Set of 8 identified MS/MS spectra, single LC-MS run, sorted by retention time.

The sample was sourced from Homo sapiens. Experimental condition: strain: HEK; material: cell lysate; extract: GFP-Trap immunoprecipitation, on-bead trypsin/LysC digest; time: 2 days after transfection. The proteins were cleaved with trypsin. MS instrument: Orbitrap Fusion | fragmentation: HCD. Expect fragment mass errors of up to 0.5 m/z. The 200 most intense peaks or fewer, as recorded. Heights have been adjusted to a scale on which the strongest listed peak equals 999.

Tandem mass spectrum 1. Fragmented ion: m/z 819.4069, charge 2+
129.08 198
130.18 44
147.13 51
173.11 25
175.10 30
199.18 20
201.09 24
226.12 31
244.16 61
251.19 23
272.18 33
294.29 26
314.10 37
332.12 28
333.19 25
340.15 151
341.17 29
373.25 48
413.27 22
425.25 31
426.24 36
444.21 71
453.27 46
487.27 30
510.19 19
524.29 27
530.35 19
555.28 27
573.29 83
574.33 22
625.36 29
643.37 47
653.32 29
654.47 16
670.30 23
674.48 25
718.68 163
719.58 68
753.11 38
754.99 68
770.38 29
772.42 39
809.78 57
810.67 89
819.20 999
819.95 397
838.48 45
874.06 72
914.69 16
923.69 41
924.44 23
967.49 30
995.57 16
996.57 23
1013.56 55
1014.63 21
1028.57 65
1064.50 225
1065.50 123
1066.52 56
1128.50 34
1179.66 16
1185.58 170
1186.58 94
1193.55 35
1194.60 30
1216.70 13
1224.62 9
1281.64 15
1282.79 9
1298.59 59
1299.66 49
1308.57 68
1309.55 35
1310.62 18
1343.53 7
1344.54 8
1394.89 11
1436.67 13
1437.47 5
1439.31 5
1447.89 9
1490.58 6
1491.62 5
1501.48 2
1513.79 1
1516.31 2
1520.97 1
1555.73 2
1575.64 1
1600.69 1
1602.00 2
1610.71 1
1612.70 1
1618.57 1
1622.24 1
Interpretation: VCHLGDQLEGVNTPR
Assignment confidence: highly likely, 90%
Other candidates: nothing close
Organism: Homo sapiens
Annotated peaks: 1185.58 (y(11)+); 718.68 (y(13)++); 340.15 (b(3)+); 1186.58 (y(11)+ isotope); 810.67 (prec-H2O++); 1298.59 (y(12)+); 1013.56 (y(9)+); 1299.66 (y(12)+ isotope); 373.25 (y(3)+); 643.37 (y(6)+); 453.27 (b(4)+); 838.48 (a(8)+); 772.42 (y(7)+); 1128.50 (y(10)+); 272.18 (y(2)+); 425.25 (a(4)+); 487.27 (y(4)+); 967.49 (a(9)+); 996.57 (y(9)-NH3+); 1014.63 (y(9)+ isotope); 510.19 (b(5)+); 1281.64 (y(12)-NH3+); 1282.79 (y(12)-NH3+ isotope)

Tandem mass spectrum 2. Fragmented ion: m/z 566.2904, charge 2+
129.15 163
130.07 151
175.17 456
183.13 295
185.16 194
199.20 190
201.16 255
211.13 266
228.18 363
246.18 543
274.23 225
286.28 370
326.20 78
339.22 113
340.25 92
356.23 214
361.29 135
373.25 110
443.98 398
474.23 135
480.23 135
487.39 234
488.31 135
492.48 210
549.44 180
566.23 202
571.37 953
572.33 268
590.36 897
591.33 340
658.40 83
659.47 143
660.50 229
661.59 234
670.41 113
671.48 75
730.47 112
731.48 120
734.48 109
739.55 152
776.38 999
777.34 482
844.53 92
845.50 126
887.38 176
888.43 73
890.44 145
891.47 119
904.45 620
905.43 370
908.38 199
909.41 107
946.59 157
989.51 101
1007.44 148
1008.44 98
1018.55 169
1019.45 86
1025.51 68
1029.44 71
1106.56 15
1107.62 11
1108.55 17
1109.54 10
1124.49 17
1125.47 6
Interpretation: LNQWCNVVR
Assignment confidence: highly likely, 90%
Other candidates: nothing close
Organism: Homo sapiens
Annotated peaks: 776.38 (y(6)+); 590.36 (y(5)+); 904.45 (y(7)+); 777.34 (y(6)+ isotope); 175.17 (y(1)+); 905.43 (y(7)+ isotope); 228.18 (b(2)+); 591.33 (y(5)+ isotope); 211.13 (b(2)-NH3+); 487.39 (y(4)+); 274.23 (y(2)+); 356.23 (b(3)+); 1018.55 (y(8)+); 339.22 (b(3)-NH3+); 373.25 (y(3)+); 1019.45 (y(8)+ isotope)

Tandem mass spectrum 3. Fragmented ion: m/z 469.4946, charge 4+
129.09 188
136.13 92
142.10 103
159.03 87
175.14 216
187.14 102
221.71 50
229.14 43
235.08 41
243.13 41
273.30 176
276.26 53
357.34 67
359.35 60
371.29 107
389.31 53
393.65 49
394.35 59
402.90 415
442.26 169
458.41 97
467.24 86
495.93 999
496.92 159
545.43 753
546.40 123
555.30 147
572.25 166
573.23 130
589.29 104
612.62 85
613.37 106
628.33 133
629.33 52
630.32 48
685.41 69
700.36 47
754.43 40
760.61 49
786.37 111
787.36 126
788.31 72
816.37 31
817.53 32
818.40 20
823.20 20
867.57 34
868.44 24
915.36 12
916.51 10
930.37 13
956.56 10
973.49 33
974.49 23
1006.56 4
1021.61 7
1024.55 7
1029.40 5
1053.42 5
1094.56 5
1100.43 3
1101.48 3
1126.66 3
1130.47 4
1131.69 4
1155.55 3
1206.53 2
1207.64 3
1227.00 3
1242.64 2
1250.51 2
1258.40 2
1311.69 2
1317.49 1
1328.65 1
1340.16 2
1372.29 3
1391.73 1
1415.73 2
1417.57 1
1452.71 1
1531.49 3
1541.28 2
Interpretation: EQLSSLQEELESLLEK
Assignment confidence: almost certain, 99%
Other candidates: nothing close
Modified residues: none
Organism: Homo sapiens
Annotated peaks: 545.43 (b(5)+ or y(9)++); 129.09 (y(1)-H2O+); 273.30 (b(5)++); 786.37 (b(7)+); 371.29 (b(3)+); 589.29 (y(5)+); 458.41 (b(8)++ or b(4)+); 389.31 (y(3)+); 276.26 (y(2)+)

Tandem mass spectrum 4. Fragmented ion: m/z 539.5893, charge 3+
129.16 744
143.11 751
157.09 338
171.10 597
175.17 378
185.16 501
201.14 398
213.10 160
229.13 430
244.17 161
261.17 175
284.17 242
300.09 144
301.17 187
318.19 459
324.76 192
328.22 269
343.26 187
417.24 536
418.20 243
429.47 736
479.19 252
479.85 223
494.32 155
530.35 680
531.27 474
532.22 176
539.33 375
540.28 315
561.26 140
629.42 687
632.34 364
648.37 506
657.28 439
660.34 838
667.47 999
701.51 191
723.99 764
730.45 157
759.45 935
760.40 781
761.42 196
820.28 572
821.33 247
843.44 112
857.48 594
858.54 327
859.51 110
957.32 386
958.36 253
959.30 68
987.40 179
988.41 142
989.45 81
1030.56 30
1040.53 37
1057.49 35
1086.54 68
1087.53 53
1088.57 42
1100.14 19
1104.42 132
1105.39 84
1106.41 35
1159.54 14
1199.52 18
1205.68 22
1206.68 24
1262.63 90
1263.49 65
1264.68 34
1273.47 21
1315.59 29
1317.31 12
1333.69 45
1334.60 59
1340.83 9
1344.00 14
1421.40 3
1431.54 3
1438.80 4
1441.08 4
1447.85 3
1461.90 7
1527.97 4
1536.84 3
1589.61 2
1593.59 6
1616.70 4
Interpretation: VALAGTFHYYSCER
Assignment confidence: highly likely, 90%
Other candidates: nothing close
Organism: Homo sapiens
Annotated peaks: 667.47 (y(11)++); 759.45 (y(13)++); 660.34 (b(7)+); 723.99 (y(12)++); 143.11 (a(2)+); 171.10 (b(2)+); 820.28 (y(6)+); 648.37 (b(12)-H2O++); 657.28 (y(5)+); 957.32 (y(7)+); 175.17 (y(1)+); 157.09 (y(1)-H2O+); 958.36 (y(7)+ isotope); 479.19 (y(7)++); 821.33 (y(6)+ isotope); 284.17 (b(3)+); 494.32 (y(4)+); 1104.42 (y(8)+); 1262.63 (y(10)+); 1105.39 (y(8)+ isotope); 1086.54 (y(8)-H2O+); 1263.49 (y(10)+ isotope); 1087.53 (y(8)-H2O+ isotope); 1333.69 (y(11)+); 1315.59 (y(11)-H2O+); 1205.68 (y(9)+)

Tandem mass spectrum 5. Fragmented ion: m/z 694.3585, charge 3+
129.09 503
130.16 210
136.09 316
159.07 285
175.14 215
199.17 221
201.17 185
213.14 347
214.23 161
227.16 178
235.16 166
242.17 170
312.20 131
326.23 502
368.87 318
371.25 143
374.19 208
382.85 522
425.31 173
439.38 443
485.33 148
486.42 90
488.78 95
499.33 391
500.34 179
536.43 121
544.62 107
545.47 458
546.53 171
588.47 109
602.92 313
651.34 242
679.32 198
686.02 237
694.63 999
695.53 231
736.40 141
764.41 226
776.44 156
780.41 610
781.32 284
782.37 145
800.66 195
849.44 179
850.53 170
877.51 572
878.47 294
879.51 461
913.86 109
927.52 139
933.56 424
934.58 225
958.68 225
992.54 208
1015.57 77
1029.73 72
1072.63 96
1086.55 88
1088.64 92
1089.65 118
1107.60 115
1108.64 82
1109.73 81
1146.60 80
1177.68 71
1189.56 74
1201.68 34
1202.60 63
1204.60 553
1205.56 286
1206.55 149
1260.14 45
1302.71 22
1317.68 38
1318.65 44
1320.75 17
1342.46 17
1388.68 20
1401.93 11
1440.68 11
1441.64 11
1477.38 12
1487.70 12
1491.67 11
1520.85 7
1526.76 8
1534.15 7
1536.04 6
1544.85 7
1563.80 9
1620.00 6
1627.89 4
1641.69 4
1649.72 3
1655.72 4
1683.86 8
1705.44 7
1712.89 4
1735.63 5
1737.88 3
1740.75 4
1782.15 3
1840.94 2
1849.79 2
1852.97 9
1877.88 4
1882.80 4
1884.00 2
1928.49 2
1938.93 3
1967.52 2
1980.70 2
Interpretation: ENRNHLLPDIVTCVQSSR
Assignment confidence: highly likely, 90%
Other candidates: nothing close
Organism: Homo sapiens
Annotated peaks: 780.41 (y(7)+); 877.51 (b(7)+); 1204.60 (y(11)+); 382.85 (b(6)++); 326.23 (b(5)++); 879.51 (y(8)+); 545.47 (b(9)++); 439.38 (b(7)++); 602.92 (y(11)++); 878.47 (b(7)+ isotope); 1205.56 (y(11)+ isotope); 781.32 (y(7)+ isotope); 651.34 (b(5)+ or b(11)++); 764.41 (b(6)+); 175.14 (y(1)+); 992.54 (y(9)+); 679.32 (y(6)+); 849.44 (a(7)+); 227.16 (b(2)-NH3+); 736.40 (a(6)+); 536.43 (b(9)-H2O++); 1089.65 (b(9)+); 1107.60 (y(10)+); 1108.64 (y(10)+ isotope); 1202.60 (b(10)+); 1317.68 (y(12)+)

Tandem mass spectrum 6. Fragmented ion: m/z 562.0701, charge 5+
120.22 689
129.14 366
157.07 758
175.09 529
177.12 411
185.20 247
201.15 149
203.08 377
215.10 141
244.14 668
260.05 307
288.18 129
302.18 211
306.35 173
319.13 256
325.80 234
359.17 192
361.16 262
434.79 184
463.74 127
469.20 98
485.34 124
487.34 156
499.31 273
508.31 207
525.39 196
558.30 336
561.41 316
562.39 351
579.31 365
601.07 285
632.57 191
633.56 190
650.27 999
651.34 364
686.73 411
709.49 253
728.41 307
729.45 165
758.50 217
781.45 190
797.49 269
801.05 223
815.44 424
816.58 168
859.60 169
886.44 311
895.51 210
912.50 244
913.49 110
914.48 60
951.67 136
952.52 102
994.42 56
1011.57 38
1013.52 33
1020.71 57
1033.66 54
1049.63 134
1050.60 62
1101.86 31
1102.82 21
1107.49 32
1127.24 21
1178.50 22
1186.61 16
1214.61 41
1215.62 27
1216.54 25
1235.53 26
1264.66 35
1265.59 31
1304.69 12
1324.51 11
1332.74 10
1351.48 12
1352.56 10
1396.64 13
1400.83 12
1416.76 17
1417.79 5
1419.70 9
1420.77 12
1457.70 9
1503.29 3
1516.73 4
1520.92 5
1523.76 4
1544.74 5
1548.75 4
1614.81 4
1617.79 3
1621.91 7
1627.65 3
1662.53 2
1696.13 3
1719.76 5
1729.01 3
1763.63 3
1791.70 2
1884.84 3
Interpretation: SDGFPTYHLACVVDDHHMGISHVLR
Assignment confidence: highly likely, 90%
Other candidates: nothing close
Organism: Homo sapiens
Annotated peaks: 157.07 (y(1)-H2O+); 120.22 (imm(F)); 175.09 (y(1)+); 686.73 (b(13)-H2O++); 203.08 (b(2)+); 260.05 (b(3)+); 912.50 (y(8)+); 801.05 (y(21)+++); 758.50 (y(13)++); 525.39 (y(9)++); 632.57 (b(17)+++); 781.45 (y(7)+); 306.35 (y(5)++); 859.60 (y(15)++); 951.67 (y(17)++); 1049.63 (y(9)+); 288.18 (y(2)+); 913.49 (y(8)+ isotope); 1050.60 (y(9)+ isotope); 1013.52 (b(18)++); 1101.86 (y(19)++); 1614.81 (y(14)+)

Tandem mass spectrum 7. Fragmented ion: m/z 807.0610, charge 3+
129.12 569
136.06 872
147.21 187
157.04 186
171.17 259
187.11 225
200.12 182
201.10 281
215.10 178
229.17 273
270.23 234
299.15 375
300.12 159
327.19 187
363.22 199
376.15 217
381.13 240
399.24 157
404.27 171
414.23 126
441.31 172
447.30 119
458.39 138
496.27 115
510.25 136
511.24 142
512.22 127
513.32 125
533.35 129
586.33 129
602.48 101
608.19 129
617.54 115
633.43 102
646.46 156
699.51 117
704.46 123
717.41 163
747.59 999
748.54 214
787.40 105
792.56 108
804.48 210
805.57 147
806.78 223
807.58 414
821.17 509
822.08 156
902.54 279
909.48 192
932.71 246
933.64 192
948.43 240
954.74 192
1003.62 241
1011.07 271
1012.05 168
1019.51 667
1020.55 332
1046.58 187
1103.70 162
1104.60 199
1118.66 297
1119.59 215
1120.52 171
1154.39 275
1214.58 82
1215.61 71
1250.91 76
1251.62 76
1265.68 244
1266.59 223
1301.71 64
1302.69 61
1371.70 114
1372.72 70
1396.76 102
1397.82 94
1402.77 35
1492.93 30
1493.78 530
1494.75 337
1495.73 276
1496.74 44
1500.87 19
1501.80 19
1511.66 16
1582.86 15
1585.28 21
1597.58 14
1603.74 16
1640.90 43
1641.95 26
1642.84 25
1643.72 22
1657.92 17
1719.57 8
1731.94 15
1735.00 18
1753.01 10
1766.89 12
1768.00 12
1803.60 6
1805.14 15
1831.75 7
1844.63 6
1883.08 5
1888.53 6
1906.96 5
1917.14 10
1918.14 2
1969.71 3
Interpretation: LGVENCYFPMFVSQSALEKEK
Assignment confidence: highly likely, 90%
Other candidates: nothing close
Organism: Homo sapiens
Annotated peaks: 747.59 (y(13)++); 136.06 (imm(Y)); 1019.51 (y(9)+); 129.12 (y(1)-H2O+); 1493.78 (y(13)+); 821.17 (y(14)++); 1494.75 (y(13)+ isotope); 1020.55 (y(9)+ isotope); 1118.66 (y(10)+); 902.54 (y(15)++); 1154.39 (b(10)+); 1011.07 (y(17)++); 171.17 (b(2)+); 1265.68 (y(11)+); 270.23 (b(3)+); 1266.59 (y(11)+ isotope); 1119.59 (y(10)+ isotope); 804.48 (y(7)+); 909.48 (b(8)-NH3+); 147.21 (y(1)+); 404.27 (y(3)+); 717.41 (y(6)+); 399.24 (b(4)+); 646.46 (y(5)+); 510.25 (y(9)++); 533.35 (y(4)+); 496.27 (b(5)-NH3+); 787.40 (y(7)-NH3+); 633.43 (y(11)++); 1396.76 (y(12)+); 1397.82 (y(12)+ isotope); 1301.71 (b(11)+); 1302.69 (b(11)+ isotope); 1640.90 (y(14)+); 1641.95 (y(14)+ isotope); 1906.96 (y(16)+)

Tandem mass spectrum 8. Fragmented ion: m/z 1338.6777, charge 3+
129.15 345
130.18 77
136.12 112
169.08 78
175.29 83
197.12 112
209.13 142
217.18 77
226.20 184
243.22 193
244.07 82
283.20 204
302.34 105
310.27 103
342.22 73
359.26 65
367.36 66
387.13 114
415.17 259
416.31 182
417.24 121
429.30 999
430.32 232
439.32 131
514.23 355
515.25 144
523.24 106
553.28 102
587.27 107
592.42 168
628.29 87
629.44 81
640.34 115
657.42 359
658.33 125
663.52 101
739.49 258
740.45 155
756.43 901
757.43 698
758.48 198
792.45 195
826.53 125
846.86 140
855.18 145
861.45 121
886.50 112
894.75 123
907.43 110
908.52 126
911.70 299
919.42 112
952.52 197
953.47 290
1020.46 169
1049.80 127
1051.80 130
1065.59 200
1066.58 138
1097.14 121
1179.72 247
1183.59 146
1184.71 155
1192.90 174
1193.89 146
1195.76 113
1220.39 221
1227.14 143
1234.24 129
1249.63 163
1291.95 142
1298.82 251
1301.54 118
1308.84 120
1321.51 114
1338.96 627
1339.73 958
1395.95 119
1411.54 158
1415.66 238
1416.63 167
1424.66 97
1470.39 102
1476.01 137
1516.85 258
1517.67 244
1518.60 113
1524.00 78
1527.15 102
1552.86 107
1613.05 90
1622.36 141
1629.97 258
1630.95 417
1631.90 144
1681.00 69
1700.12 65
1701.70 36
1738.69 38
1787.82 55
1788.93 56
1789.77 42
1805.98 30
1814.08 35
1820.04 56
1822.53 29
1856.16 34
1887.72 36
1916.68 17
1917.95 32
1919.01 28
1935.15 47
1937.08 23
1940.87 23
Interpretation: KNPFGLVPVLENSQGQLIYESAITCEYLDEAYPGKK
Assignment confidence: highly likely, 90%
Other candidates: nothing close
Organism: Homo sapiens
Annotated peaks: 429.30 (y(4)+); 756.43 (b(7)+); 657.42 (b(6)+); 129.15 (y(1)-H2O+); 911.70 (b(17)++); 739.49 (b(7)-NH3+); 1516.85 (y(13)+); 1629.97 (y(29)++); 1517.67 (y(13)+ isotope); 1415.66 (y(12)+); 430.32 (y(4)+ isotope); 1065.59 (b(10)+); 952.52 (b(9)+); 792.45 (y(7)+); 243.22 (b(2)+); 226.20 (b(2)-NH3+); 1020.46 (y(9)+); 592.42 (y(5)+ or y(10)++); 1416.63 (y(12)+ isotope); 1249.63 (b(23)++); 740.45 (b(7)-NH3+ isotope); 1183.59 (y(10)+); 855.18 (b(16)++); 1066.58 (b(10)+ isotope); 1049.80 (b(19)++); 658.33 (b(6)+ isotope); 1097.14 (y(19)++); 1308.84 (b(12)+); 640.34 (b(6)-NH3+); 136.12 (imm(Y)); 907.43 (y(8)+); 1552.86 (a(15)+); 663.52 (y(6)+); 1524.00 (b(14)+); 1681.00 (a(16)+); 1788.93 (y(16)+ isotope); 1787.82 (y(16)+); 1935.15 (b(18)+)